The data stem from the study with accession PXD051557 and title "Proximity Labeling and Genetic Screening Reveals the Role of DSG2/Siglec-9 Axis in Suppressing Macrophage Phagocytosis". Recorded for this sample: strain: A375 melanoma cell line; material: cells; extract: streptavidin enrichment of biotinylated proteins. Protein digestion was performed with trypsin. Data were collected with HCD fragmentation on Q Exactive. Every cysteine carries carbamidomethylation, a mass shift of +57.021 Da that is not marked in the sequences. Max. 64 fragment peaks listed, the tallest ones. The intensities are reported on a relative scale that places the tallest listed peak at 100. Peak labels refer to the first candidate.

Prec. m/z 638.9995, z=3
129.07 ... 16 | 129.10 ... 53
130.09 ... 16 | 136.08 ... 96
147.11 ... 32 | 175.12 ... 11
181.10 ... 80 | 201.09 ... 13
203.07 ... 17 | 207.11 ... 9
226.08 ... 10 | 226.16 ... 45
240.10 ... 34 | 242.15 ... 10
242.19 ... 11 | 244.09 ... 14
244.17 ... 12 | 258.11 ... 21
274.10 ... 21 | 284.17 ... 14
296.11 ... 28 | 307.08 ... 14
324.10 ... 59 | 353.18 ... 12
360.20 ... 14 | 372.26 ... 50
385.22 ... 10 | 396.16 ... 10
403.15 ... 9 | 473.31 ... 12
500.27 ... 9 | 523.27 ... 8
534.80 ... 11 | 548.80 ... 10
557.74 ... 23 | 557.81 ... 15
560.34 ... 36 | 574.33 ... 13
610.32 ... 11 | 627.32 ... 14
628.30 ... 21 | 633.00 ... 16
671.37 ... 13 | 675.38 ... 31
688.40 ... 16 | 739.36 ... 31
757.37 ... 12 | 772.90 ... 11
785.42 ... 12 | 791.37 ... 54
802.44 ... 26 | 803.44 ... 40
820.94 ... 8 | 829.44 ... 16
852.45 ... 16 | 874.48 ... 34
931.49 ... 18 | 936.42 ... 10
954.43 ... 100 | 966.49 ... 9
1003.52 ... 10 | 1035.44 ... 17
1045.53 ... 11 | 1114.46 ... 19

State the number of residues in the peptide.
16 residues.

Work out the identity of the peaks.
147.11,y(1) +K
372.26,y(3) +PK
473.31,y(4) +T
560.34,y(5) +S
688.40,y(6) +Q
802.44,y(7) +N
931.49,y(8) +E
1045.53,y(9) +N
523.27,y(9)++
772.90,y(13)++
829.44,y(14)++ +L
258.11,b(2) +EQ
757.37,b(6)
129.10,y(1)-H2O
130.09,y(1)-NH3
671.37,y(6)-NH3
785.42,y(7)-NH3
820.94,y(14)-NH3++
240.10,b(2)-H2O
353.18,b(3)-H2O
610.32,b(5)-H2O
739.36,b(6)-H2O
852.45,b(7)-H2O
966.49,b(8)-H2O
633.00,prec-H2O+++
500.27,internal LKEE

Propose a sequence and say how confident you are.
{"EQLKEELNENQSTPKK": 0.99}

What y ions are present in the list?
y1, y3, y4, y5, y6, y7, y8, y9, y13 and y14.